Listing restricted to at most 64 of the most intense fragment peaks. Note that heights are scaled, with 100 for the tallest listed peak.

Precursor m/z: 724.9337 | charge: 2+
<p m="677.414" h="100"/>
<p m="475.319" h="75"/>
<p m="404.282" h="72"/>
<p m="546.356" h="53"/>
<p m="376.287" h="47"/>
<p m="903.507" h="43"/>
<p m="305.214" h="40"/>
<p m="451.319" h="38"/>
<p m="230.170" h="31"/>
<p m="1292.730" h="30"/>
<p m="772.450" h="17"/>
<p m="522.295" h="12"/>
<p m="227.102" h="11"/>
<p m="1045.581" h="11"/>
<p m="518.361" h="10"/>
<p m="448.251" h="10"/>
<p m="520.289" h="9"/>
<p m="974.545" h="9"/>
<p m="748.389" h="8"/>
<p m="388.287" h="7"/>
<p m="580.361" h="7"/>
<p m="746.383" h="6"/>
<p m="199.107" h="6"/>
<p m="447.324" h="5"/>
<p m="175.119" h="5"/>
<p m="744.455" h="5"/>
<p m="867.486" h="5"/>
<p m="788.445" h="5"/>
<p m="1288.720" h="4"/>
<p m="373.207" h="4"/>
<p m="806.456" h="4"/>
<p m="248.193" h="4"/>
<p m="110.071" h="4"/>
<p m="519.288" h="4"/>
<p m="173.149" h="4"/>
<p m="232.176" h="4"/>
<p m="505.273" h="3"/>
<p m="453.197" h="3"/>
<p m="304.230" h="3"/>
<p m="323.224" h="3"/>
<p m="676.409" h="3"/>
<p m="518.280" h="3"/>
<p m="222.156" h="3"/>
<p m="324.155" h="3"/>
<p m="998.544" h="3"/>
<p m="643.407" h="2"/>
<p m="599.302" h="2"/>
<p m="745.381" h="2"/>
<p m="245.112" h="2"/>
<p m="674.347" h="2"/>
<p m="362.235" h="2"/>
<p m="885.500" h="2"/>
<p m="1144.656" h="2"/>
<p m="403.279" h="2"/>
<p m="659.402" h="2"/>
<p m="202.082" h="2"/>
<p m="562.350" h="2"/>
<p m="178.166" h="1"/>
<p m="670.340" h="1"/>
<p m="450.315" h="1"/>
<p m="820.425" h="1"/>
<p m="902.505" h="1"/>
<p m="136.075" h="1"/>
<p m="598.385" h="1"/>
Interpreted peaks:
451.319 y1+ +K[TMTpro]
580.361 y2+ +E
677.414 y3+ +P
806.456 y4+ +E
903.507 y5+ +P
974.545 y6+ +A
1045.581 y7+ +A
404.282 b1+ +[TMTpro]-V
475.319 b2+ +A
546.356 b3+ +A
643.407 b4+ +P
772.450 b5+ +E
998.544 b7+ +PE
562.350 y2-H2O+
659.402 y3-H2O+
788.445 y4-H2O+
885.500 y5-H2O+
376.287 a1+
447.324 a2+
518.361 a3+
744.455 a5+
199.107 int. PE-CO
227.102 int. PE
324.155 int. PEP
453.197 int. PEPE
305.214 intact tag
Possible identities:
1) [TMTpro]-VAAPEPEK[TMTpro] (near certain, 99%)
Modified residues: a TMTpro tag on the N-terminus and a TMTpro tag on K8 | Molecular formula: C53[13C]14H111N11[15N]4O19 | Monoisotopic mass: 1447.8532 Da | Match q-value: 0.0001 | Protein match: Inhibitor of nuclear factor kappa-B kinase-interacting protein (Ikbip, Q9DBZ1)

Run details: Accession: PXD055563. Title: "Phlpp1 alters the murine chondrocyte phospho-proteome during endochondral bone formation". The sample was sourced from Mus musculus. Recorded for this sample: material: chondrocytes; extract: total protein (unenriched); fraction: 12. The digestion used trypsin. Mass spectrometer: Orbitrap Fusion Lumos.